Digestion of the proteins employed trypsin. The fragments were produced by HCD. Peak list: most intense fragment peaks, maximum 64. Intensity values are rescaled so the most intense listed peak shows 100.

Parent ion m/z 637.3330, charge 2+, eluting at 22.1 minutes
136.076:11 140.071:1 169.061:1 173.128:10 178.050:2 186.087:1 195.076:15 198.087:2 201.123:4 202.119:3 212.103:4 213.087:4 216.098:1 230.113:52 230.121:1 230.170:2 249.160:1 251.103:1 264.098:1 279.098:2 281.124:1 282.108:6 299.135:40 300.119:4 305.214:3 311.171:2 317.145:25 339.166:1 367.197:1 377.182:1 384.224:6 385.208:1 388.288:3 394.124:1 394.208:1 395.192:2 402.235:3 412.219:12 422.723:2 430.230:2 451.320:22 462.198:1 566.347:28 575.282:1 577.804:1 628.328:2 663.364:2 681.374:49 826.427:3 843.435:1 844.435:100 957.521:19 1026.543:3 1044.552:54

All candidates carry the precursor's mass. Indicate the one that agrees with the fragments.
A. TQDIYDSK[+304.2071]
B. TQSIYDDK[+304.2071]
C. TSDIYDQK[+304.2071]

Chosen: B (TQSIYDDK[+304.2071]). Looking at matched b and y ions, we get 3 for A, 10 for B and 1 for C.

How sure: secure
Assignments:
y1	451.320
y2	566.347
y3	681.374
y4	844.435
y4++	422.723
y5	957.521
y6	1044.552
b2	230.113
b3	317.145
b4	430.230
y3-H2O	663.364
y4-H2O	826.427
y6-H2O	1026.543
y7-H2O++	577.804
b2-H2O	212.103
b2-NH3	213.087
b3-H2O	299.135
b3-NH3	300.119
b4-H2O	412.219
b5-H2O	575.282
a2	202.119
a4	402.235
precursor-H2O++	628.328
int. SI-CO	173.128
int. QS-H2O	198.087
int. SI	201.123
int. QS	216.098
int. YD-CO	251.103
int. YD	279.098
int. YDD	394.124
imm. Y	136.076
whole tag	305.214